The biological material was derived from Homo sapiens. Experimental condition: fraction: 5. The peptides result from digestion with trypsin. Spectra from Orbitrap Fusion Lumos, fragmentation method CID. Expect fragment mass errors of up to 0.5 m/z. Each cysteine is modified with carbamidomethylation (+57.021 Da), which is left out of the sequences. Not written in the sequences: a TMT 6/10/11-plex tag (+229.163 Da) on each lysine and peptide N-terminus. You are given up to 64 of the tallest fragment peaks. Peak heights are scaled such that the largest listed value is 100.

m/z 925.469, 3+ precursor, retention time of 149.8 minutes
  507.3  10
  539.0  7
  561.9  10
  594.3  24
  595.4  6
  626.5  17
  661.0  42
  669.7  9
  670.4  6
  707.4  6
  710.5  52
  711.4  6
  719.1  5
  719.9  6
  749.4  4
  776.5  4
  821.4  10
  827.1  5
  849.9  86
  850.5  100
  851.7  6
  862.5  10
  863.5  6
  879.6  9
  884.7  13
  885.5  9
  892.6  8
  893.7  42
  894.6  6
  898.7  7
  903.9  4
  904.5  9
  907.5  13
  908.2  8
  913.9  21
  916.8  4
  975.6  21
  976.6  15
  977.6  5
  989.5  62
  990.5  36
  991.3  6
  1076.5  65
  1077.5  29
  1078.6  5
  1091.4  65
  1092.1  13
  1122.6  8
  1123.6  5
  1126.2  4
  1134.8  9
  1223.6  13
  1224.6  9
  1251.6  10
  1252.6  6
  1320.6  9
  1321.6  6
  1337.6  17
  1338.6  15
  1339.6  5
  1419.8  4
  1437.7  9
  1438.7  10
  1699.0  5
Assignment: YLQDLLM(ox)ESVNFSPANLSSTGSR
Conf.: 99%
Calculated mass: 2773.3796 Da
Explained intensity: 65%
Bond coverage: 15 of 22
Protein match: HAUS augmin-like complex subunit 1 (HAUS1, Q96CS2)
Residues whose order the peaks leave open: Y1-D4, S19-R23
What each peak is:
y5	507.3
y11++	539.0
b7++	561.9
y6	594.3
y6 iso1	595.4
b8++	626.5
y13++ or b9++	669.7
y7	707.4
y14++	719.1
b4	749.4
b11++	776.5
y8	821.4
y16++	827.1
b12++	849.9
b5	862.5
b5 iso1	863.5
b13-H2O++	884.7
y9	892.6
b13++	893.7
b6	975.6
b6 iso1	976.6
y10	989.5
y10 iso1	990.5
y11	1076.5
y11 iso1	1077.5
b17++	1091.4
b7	1122.6
b7 iso1	1123.6
b18++ or y21++	1134.8
y12	1223.6
y12 iso1	1224.6
b8	1251.6
b8 iso1	1252.6
y13-NH3 or b9-H2O	1320.6
y13	1337.6
b10-H2O	1419.8
b10	1437.7
b10 iso1	1438.7
b12	1699.0